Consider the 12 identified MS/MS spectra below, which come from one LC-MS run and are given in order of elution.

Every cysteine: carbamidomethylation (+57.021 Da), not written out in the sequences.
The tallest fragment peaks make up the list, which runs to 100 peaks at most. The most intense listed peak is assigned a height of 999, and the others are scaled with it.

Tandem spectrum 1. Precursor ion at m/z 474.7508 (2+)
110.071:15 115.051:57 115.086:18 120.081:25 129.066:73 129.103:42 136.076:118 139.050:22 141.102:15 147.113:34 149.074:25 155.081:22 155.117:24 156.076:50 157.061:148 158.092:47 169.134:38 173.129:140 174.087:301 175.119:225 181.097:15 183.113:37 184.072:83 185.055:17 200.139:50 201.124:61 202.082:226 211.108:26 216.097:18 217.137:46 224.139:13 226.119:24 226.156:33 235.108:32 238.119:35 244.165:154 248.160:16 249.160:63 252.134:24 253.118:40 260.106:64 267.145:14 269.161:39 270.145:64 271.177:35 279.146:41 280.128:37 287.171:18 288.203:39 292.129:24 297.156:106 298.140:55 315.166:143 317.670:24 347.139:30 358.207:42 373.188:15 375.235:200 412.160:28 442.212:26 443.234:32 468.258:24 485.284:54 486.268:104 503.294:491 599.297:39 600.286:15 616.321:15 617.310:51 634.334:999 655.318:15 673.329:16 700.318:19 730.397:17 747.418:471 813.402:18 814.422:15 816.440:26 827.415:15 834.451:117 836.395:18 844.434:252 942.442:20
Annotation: y1 +R = 175.119, y2 +L = 288.203, y3 +S = 375.235, y4 +Q = 503.294, y5 +M = 634.334, y5++ = 317.670, y6 +L = 747.418, y7 +S = 834.451, b2 +NS = 202.082, b3 +L = 315.166, y1-NH3 = 158.092, y2-NH3 = 271.177, y3-NH3 = 358.207, y4-H2O = 485.284, y4-NH3 = 486.268, y5-H2O = 616.321, y5-NH3 = 617.310, y6-NH3 = 730.397, y7-H2O = 816.440, b2-H2O = 184.072, b2-NH3 = 185.055, b3-H2O = 297.156, b3-NH3 = 298.140, a2 = 174.087, a3 = 287.171, int. SL-CO = 173.129, int. SL-H2O = 183.113, int. SL = 201.124, int. QS = 216.097, int. MQ = 260.106, int. MQS = 347.139, int. LMQ = 373.188
Rank 1: NSLMQSLR [99%]
Neutral mass: 947.487 Da

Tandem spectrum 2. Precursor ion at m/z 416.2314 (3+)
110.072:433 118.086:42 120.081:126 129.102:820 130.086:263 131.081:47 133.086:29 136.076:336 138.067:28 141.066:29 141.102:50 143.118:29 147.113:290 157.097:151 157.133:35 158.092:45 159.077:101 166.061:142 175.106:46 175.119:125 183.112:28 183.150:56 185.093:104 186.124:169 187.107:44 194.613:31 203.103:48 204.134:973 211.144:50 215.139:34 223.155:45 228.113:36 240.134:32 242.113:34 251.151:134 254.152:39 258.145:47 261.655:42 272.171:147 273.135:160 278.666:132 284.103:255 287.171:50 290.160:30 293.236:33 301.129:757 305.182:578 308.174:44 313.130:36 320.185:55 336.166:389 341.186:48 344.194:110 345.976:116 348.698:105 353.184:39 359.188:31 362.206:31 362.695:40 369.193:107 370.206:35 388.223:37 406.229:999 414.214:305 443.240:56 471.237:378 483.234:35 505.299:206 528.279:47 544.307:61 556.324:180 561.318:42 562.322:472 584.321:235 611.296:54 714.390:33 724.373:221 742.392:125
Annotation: y1 +K = 147.113, y2 +G = 204.134, y3 +T = 305.182, y4 +T = 406.229, y5 +V = 505.299, y6 +G = 562.322, b2 +YH = 301.129, b3 +L = 414.214, b4 +G = 471.237, b5 +L = 584.321, b7 +TG = 742.392, y1-H2O = 129.102, y1-NH3 = 130.086, y2-H2O = 186.124, y2-NH3 = 187.107, y3-H2O = 287.171, y4-H2O = 388.223, y4-H2O++ = 194.613, y6-H2O = 544.307, b7-H2O = 724.373, b7-H2O++ = 362.695, a2 = 273.135, a4 = 443.240, a5 = 556.324, a7 = 714.390, int. TG-CO = 131.081, int. TG-H2O = 141.066, int. GV = 157.097, int. TG = 159.077, int. TT-CO = 175.106, int. TT-H2O = 185.093, int. TT = 203.103, int. LT = 215.139, int. HL-CO = 223.155, int. TGV-H2O = 240.134, int. HL = 251.151, int. TGV = 258.145, int. HLG = 308.174, H immonium = 110.072, Y immonium = 136.076
Rank 1: YHLGLTGVTTGK [99%]
Neutral mass: 1245.672 Da

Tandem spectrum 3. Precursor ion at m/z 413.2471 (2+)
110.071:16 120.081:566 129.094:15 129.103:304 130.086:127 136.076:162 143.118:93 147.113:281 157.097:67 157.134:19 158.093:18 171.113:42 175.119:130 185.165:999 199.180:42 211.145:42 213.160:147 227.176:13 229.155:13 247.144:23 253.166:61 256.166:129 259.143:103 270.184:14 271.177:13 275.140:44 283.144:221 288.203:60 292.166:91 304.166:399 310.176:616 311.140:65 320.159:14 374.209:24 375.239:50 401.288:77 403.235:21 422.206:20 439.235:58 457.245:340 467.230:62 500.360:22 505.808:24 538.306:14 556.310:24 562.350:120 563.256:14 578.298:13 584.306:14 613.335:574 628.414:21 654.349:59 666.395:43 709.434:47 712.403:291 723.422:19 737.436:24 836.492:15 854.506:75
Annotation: y1 +K = 147.113, y2 +Y = 310.176, y3 +F = 457.245, y4 +V = 556.310, y5 +G = 613.335, y6 +V = 712.403, b2 +IV = 213.160, b3 +G = 270.184, y1-H2O = 129.103, y1-NH3 = 130.086, y2-H2O = 292.166, y3-H2O = 439.235, y4-H2O = 538.306, a2 = 185.165, int. VG = 157.097, int. VF = 247.144, int. VGV = 256.166, int. FY-CO = 283.144, int. GVF = 304.166, int. FY = 311.140, int. VGVF = 403.235, int. GVFY = 467.230, F immonium = 120.081, Y immonium = 136.076
Rank 1: IVGVFYK [99%]
Neutral mass: 824.480 Da

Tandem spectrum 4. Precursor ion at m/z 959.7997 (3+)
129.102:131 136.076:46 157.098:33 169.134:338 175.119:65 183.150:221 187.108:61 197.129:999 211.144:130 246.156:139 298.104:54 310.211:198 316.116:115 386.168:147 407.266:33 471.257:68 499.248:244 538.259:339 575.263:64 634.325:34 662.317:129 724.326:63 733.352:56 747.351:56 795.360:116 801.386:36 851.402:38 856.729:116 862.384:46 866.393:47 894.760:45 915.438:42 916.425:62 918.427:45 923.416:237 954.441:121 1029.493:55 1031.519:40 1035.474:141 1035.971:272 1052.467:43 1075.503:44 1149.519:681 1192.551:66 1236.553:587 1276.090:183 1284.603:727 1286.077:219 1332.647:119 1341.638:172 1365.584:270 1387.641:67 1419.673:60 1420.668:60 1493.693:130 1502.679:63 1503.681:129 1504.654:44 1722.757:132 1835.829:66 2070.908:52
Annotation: y1 +R = 175.119, y2 +A = 246.156, y4 +YE = 538.259, y6 +AD = 724.326, y7 +A = 795.360, y8 +A = 866.393, y9 +G = 923.416, y10 +E = 1052.467, y11 +P = 1149.519, y11++ = 575.263, y12 +S = 1236.553, y13 +E = 1365.584, y14 +K = 1493.693, y14++ = 747.351, y16 +ND = 1722.757, y17 +I = 1835.829, y17++ = 918.427, y19++ +YA = 1035.474, y22++ +SNI = 1192.551, y24++ +PS = 1284.603, y24+++ = 856.729, b2 +VP = 197.129, b3 +I = 310.211, b4 +P = 407.266, y24-NH3++ = 1276.090, y25-NH3++ = 1332.647, a2 = 169.134, int. PI-CO = 183.150, int. PI = 211.144, int. PSSN = 386.168, int. INDK = 471.257, int. PSSNI = 499.248, int. PSSNIY = 662.317, Y immonium = 136.076, y19++ isotope = 1035.971
Rank 1: VPIPSSNIYAINDKESPEGAAADYEAR [99%]
Neutral mass: 2876.377 Da

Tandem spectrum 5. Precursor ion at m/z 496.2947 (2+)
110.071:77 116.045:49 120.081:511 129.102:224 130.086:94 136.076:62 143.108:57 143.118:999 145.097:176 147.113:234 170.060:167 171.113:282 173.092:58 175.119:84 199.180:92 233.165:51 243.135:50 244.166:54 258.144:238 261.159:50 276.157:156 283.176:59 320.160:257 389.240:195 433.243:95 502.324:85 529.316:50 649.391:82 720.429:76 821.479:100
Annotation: y1 +K = 147.113, y2 +E = 276.157, y3 +I = 389.240, y4 +I = 502.324, y5 +F = 649.391, y6 +A = 720.429, y7 +T = 821.479, b2 +GI = 171.113, y1-H2O = 129.102, y1-NH3 = 130.086, y2-H2O = 258.144, a2 = 143.118, a3 = 244.166, int. TA-CO = 145.097, int. TA = 173.092, int. FI-CO = 233.165, int. IE = 243.135, int. FI = 261.159, int. TAF = 320.160, int. ITAF = 433.243, F immonium = 120.081
Rank 1: GITAFIIEK [99%]
Neutral mass: 990.575 Da

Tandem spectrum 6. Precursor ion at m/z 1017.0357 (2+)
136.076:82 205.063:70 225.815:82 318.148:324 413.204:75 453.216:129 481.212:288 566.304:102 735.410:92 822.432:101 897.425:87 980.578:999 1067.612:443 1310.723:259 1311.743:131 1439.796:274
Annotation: y9 = 980.578, y10 +S = 1067.612, y13 +GSV = 1310.723, b3 +LGM(ox) = 318.148, b4 +Y = 481.212, a4 = 453.216, int. GM(ox) = 205.063, Y immonium = 136.076
Rank 1: LGM(ox)YIEGSVSPPLNDVVVK [90%]
Neutral mass: 2032.057 Da

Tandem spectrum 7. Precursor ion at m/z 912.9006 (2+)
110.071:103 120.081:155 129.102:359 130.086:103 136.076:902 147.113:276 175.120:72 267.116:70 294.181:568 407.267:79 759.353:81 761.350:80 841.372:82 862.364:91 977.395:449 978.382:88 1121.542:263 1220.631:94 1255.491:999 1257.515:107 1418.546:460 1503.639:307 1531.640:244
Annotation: y1 +K = 147.113, y2 +F = 294.181, y3 +L = 407.267, b8 = 862.364, b9 +D = 977.395, b11 +YD = 1255.491, b12 +Y = 1418.546, b13 +L = 1531.640, y1-H2O = 129.102, y1-NH3 = 130.086, a13 = 1503.639, F immonium = 120.081, Y immonium = 136.076
Rank 1: (ac)-AGGYRAEDDYDYLFK [90%]
Neutral mass: 1823.787 Da

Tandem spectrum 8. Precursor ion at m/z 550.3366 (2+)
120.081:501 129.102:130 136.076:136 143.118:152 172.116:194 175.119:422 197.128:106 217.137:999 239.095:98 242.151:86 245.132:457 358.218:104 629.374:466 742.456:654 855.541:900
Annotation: y1 +R = 175.119, y5 = 629.374, y6 +L = 742.456, y7 +L = 855.541, b2 +MI = 245.132, b3 +L = 358.218, a2 = 217.137, int. LQ = 242.151
Rank 1: MILLNVLQR [99%]
Neutral mass: 1098.659 Da

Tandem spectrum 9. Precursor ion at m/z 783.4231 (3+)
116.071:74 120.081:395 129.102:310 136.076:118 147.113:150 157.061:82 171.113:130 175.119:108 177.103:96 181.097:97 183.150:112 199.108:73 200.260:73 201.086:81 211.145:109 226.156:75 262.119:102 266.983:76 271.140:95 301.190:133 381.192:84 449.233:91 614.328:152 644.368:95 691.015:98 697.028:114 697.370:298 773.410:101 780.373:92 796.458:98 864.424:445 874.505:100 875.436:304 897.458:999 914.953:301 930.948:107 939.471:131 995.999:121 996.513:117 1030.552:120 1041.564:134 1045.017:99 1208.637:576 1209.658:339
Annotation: y1 +K = 147.113, y6 = 614.328, y8 +PW = 897.458, y8++ = 449.233, y11 +PTL = 1208.637, b2 +IG = 171.113, b11 = 1041.564, y1-H2O = 129.102, int. AQA = 271.140
Rank 1: IGSSLIAQAAEVPTLPWSGSHVK [90%]
Neutral mass: 2347.247 Da

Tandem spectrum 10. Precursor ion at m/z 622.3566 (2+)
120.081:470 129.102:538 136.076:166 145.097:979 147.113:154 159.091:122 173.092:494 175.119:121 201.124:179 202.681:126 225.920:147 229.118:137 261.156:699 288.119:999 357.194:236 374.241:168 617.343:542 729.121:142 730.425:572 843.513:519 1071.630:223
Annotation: y1 +K = 147.113, y2 +N = 261.156, y3 +I = 374.241, y5 +GW = 617.343, y6 +L = 730.425, y7 +L = 843.513, y9 +DI = 1071.630, b2 +TA = 173.092, b3 +D = 288.119, y1-H2O = 129.102, a2 = 145.097, int. DI-CO = 201.124, int. DI = 229.118, int. LGW = 357.194, W immonium = 159.091
Rank 1: TADILLGWINK [99%]
Neutral mass: 1242.699 Da

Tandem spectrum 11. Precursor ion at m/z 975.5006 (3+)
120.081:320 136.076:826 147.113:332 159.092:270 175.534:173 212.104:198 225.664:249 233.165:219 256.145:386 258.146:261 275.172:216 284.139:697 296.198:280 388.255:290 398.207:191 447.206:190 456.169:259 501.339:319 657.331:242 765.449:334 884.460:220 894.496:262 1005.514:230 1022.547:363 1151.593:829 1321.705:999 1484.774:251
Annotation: y1 +K = 147.113, y2 +Q = 275.172, y3 +L = 388.255, y4 +L = 501.339, y6 +YT = 765.449, y7 +E = 894.496, y8 +Q = 1022.547, y9 +E = 1151.593, y11 +GI = 1321.705, y12 +Y = 1484.774, y14++ +PW = 884.460, y2-NH3 = 258.146, y8-NH3 = 1005.514, a2 = 233.165, int. NP = 212.104, int. PW-CO = 256.145, int. PW = 284.139, int. PVV = 296.198, F immonium = 120.081, Y immonium = 136.076, W immonium = 159.092
Rank 1: IFSNPVVAAEEPWYGIEQEYTLLQK [90%]
Neutral mass: 2923.480 Da

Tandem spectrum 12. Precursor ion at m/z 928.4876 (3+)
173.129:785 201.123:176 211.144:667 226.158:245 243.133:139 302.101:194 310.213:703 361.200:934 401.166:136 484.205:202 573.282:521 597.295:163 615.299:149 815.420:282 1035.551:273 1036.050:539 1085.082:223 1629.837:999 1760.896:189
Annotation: y2 +WR = 361.200, y4 +PD = 573.282, y13 = 1629.837, y13++ = 815.420, y14 +M = 1760.896, y17++ +PLV = 1035.551, y18++ +V = 1085.082, b2 +TV = 201.123, b6 = 615.299, b5-H2O = 484.205, b6-H2O = 597.295, a2 = 173.129, int. PL = 211.144, int. KP = 226.158, int. EI = 243.133, int. GDE = 302.101, int. IVP = 310.213, int. VGDE = 401.166, y17++ isotope = 1036.050
Rank 1: TVGDEIVPLVMPFIQENISKPDWR [90%]
Neutral mass: 2782.441 Da

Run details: Biological source: Solanum lycopersicum. Sample details: strain: Micro-Tom; material: stamens from 10 mm floral buds. Enzyme: trypsin. The measurements were made on Q Exactive.